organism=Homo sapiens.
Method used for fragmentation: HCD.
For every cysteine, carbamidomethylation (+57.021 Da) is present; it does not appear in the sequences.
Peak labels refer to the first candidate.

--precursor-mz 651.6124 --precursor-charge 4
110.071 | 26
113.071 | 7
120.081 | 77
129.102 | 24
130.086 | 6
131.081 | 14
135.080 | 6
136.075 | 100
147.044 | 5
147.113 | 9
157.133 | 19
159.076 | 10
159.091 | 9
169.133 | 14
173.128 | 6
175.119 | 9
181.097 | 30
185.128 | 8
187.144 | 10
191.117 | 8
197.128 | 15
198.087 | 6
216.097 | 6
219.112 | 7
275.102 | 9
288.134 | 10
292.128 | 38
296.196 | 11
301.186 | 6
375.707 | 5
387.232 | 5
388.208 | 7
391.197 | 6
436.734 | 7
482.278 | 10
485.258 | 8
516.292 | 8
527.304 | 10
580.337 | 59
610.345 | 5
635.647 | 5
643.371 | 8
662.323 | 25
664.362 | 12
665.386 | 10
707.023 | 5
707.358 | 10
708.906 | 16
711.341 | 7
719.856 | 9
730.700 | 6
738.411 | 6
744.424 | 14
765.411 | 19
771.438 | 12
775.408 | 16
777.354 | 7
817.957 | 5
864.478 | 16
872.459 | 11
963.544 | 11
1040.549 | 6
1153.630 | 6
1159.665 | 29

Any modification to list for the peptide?
No modifications to list.

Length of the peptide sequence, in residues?
Residues: 23.

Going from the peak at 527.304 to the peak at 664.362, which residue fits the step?
The match is histidine (H): gap 137.058, residue mass 137.059.

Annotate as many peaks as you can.
147.113 = y1 +K; 527.304 = y4 +SHR; 664.362 = y5 +H; 765.411 = y6 +T; 864.478 = y7 +V; 963.544 = y8 +V; 482.278 = y8²⁺; 1159.665 = y10 +PV; 580.337 = y10²⁺; 665.386 = y12²⁺ +GL; 708.906 = y13²⁺ +S; 744.424 = y14²⁺ +A; 817.957 = y15²⁺ +F; 610.345 = y17³⁺ +PP; 738.411 = y20³⁺ +LRD; 771.438 = y21³⁺ +V; 292.128 = b2 +YQ; 391.197 = b3 +V; 775.408 = b6 +LRD; 388.208 = b6²⁺; 872.459 = b7 +P; 436.734 = b7²⁺; 485.258 = b8²⁺ +P; 129.102 = y1-H2O; 130.086 = y1-NH3; 275.102 = b2-NH3; 131.081 = internal-AS-CO; 159.076 = internal-AS; 169.133 = internal-PV-CO; 191.117 = internal-FA-CO; 197.128 = internal-PV; 198.087 = internal-ASG-H2O; 216.097 = internal-ASG; 219.112 = internal-FA; 296.196 = internal-PVV; 110.071 = Imm-H; 120.081 = Imm-F; 136.075 = Imm-Y

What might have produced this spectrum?
YQVLRDPPFASGLPVVVTHSHRK (99%)

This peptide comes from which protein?
Pappalysin-2 (PAPPA2, Q9BXP8), residues 1053 to 1075.

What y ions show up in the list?
y1, y4, y5, y6, y7, y8, y10, y12, y13, y14, y15, y17, y20 and y21.

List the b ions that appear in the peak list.
b2, b3, b6, b7 and b8.

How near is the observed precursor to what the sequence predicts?
The calculated value is m/z 651.6106, and the resulting error is +2.8 ppm.